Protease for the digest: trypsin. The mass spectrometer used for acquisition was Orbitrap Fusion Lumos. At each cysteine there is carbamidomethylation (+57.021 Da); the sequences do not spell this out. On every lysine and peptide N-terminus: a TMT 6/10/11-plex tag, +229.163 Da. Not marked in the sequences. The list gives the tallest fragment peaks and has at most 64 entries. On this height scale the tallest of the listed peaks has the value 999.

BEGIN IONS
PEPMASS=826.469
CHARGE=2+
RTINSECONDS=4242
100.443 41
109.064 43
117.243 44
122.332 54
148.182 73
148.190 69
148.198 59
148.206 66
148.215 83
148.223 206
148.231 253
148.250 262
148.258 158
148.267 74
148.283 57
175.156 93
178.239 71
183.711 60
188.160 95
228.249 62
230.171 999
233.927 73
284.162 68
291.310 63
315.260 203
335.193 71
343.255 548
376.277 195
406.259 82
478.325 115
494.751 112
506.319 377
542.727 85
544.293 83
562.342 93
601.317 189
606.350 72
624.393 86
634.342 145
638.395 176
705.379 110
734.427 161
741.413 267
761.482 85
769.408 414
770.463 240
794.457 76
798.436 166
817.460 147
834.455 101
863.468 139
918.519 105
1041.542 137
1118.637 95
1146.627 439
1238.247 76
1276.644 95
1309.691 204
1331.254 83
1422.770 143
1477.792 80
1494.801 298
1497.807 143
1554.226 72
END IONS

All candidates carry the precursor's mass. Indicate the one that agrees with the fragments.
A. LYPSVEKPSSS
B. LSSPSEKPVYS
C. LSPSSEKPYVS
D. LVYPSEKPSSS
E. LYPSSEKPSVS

A

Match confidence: 95%
Fragment annotation: {"734.427": "y5+", "863.468": "y6+", "1146.627": "y9+", "1309.691": "y10+", "343.255": "b1+", "506.319": "b2+", "918.519": "b6+", "638.395": "b7++", "315.260": "a1+", "478.325": "a2+", "817.460": "p-H2O++", "284.162": "internal PSV", "770.463": "internal PSVEK", "230.171": "intact tag"}